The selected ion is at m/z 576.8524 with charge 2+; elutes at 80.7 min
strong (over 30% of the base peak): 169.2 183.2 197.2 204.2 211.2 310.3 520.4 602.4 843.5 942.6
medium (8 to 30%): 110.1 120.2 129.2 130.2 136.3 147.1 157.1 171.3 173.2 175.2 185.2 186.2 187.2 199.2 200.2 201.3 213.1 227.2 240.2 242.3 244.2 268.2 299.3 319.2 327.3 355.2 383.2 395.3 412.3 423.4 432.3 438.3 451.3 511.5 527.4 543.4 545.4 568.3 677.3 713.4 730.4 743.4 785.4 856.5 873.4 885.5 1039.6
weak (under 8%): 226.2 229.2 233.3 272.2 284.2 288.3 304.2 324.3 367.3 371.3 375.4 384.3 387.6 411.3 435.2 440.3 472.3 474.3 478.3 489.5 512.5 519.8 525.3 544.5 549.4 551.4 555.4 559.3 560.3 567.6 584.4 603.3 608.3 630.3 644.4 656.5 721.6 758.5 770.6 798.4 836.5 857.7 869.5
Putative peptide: LPVLQGLLDGK
Probability correct: 0.65
Also possible: IPVLQGLLDGK 0.35
Precursor neutral mass: 1151.690 Da
Ion assignments, assuming the first: {"y(1)-18": 129.2, "y(1)": 147.1, "a(2)": 183.2, "y(2)-17": 187.2, "y(2)": 204.2, "b(2)": 211.2, "b(3)": 310.3, "y(3)": 319.2, "a(4)": 395.3, "b(4)": 423.4, "y(4)": 432.3, "y(10)^2+": 520.4, "y(5)-18": 527.4, "y(5)": 545.4, "b(5)": 551.4, "y(6)-18": 584.4, "y(6)": 602.4, "y(6) 13C": 603.3, "b(6)": 608.3, "y(7)-17": 713.4, "b(7)": 721.6, "y(7)": 730.4, "y(8)": 843.5, "y(9)": 942.6, "y(10)": 1039.6}

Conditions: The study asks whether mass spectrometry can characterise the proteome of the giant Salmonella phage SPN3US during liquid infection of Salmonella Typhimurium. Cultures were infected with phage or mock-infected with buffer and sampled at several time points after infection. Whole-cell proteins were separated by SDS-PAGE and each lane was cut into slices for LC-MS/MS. Recorded for this sample: organism: Salmonella enterica serovar Typhimurium; material: cells; medium: M9CA medium with glucose. Proteins were cut into peptides with trypsin. Data acquired on Orbitrap Fusion Lumos. Expect fragment mass errors of up to 0.5 m/z.